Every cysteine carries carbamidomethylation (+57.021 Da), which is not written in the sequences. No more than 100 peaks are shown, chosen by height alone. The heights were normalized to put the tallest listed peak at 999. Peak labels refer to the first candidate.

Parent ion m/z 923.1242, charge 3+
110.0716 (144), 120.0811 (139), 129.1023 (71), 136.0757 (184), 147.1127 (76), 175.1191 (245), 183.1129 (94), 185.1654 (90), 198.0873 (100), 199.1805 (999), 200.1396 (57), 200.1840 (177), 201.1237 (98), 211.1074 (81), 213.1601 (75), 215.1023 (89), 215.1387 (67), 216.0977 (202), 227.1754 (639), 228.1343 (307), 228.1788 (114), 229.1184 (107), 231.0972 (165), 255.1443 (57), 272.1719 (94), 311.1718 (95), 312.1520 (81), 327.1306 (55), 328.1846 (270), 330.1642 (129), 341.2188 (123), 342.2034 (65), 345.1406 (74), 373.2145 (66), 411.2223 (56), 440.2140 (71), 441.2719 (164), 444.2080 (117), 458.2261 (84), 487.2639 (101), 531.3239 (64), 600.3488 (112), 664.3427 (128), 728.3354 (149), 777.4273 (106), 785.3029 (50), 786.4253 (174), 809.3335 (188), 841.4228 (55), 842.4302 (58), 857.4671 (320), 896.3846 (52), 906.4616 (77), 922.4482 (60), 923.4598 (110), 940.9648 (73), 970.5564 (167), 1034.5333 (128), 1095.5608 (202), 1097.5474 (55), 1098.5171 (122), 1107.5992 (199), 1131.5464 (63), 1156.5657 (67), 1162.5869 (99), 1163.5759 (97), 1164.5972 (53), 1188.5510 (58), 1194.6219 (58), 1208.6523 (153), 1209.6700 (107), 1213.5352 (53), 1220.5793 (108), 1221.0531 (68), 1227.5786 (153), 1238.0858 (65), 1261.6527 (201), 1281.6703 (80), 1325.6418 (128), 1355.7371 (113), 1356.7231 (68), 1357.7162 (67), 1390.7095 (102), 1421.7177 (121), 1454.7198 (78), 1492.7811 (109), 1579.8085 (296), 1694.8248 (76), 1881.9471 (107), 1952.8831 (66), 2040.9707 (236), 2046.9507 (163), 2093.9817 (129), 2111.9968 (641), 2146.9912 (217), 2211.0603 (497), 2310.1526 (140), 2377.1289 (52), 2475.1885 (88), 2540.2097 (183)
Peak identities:
175.1191,y1+
272.1719,y2+
373.2145,y3+
487.2639,y4+
600.3488,y5+
786.4253,y6+
857.4671,y7+
970.5564,y8+
1107.5992,y9+
1208.6523,y10+
1355.7371,y11+
1492.7811,y12+
1579.8085,y13+
1694.8248,y14+
940.9648,y16++
2040.9707,y17+
2111.9968,y18+
2211.0603,y19+
2310.1526,y20+
2540.2097,y22+
228.1343,b2+
458.2261,b4+
1188.5510,b11+
255.1443,y2-NH3+
2093.9817,y18-H2O+
1097.5474,y19-NH3++
211.1074,b2-NH3+
311.1718,b3-H2O+
312.1520,b3-NH3+
440.2140,b4-H2O+
2377.1289,b21-H2O+
200.1396,a2+
198.0873,int. NT-H2O
201.1237,int. EV-CO
215.1023,int. VD
216.0977,int. NT
229.1184,int. EV
231.0972,int. TE
327.1306,int. NTE-H2O
328.1846,int. EVV
330.1642,int. TEV
345.1406,int. NTE
444.2080,int. NTEV
110.0716,imm(H)
120.0811,imm(F)
Interpretation: INTEVVACSVDSHFTHLAWINTPR
Chance of being right: 0.99
Mods: only the fixed ones; Bonds covered: 20 of 23; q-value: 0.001; Source protein: thioredoxin-dependent peroxiredoxin (LOC118268238, A0A2H1W9G5); Residues: 115-138

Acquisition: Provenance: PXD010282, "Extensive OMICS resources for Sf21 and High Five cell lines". The study covers Spodoptera frugiperda and Trichoplusia ni. Sample conditions: strain: Sf21; material: cells; extract: tryptic peptides, high pH reversed-phase prefractionated; method: MaxQuant Andromeda peak list, HCD FTMS. The sample was digested using trypsin. The peak lists were processed by MaxQuant, which moves fragments of known charge to their 1+ m/z.